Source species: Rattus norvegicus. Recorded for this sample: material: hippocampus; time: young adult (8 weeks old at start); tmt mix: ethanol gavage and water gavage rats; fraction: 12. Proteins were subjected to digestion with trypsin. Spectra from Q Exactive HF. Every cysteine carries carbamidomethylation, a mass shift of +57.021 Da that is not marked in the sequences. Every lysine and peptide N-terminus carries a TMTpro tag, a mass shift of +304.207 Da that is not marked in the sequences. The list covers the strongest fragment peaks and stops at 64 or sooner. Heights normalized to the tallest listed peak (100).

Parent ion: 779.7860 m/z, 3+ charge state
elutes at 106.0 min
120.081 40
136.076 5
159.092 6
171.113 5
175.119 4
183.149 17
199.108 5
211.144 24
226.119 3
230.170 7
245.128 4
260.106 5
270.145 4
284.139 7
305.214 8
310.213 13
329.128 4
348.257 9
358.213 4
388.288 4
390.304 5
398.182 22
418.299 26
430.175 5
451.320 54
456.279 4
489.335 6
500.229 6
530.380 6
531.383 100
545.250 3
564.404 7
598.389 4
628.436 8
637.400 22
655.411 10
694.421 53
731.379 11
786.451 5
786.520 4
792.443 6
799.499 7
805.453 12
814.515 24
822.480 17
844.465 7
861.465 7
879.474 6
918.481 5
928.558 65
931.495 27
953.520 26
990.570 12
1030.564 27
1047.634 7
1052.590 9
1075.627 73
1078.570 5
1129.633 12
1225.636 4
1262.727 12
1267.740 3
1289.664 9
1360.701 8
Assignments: 120.081 is imm. F, 159.092 is imm. W, 183.149 is internal IP-CO, 211.144 is internal IP, 245.128 is internal FP, 260.106 is internal MQ, 284.139 is internal PW, 305.214 is tag ion, 310.213 is internal PLV, 358.213 is internal FPL, 390.304 is a(1)+, 398.182 is internal PWN, 418.299 is b(1)+, 451.320 is y(1)+, 531.383 is b(2)+, 545.250 is internal PWNF, 628.436 is b(3)+, 637.400 is y(2)+, 694.421 is y(3)+, 786.520 is a(4)+, 805.453 is y(4)-NH3+, 814.515 is b(4)+, 822.480 is y(4)+, 928.558 is b(5)+, 953.520 is y(5)+, 1047.634 is a(6)+, 1052.590 is y(6)+, 1075.627 is b(6)+, 1262.727 is y(8)+
Match: IIPWNFPLVMQGWK, confident, 99%
Modified residues: only the fixed ones; Elemental formula: C102[13C]14H175N21[15N]4O23S; Calculated monoisotopic mass: 2336.3364 Da; Mass error: -0.1 ppm; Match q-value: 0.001; Observed mass: 2336.336 Da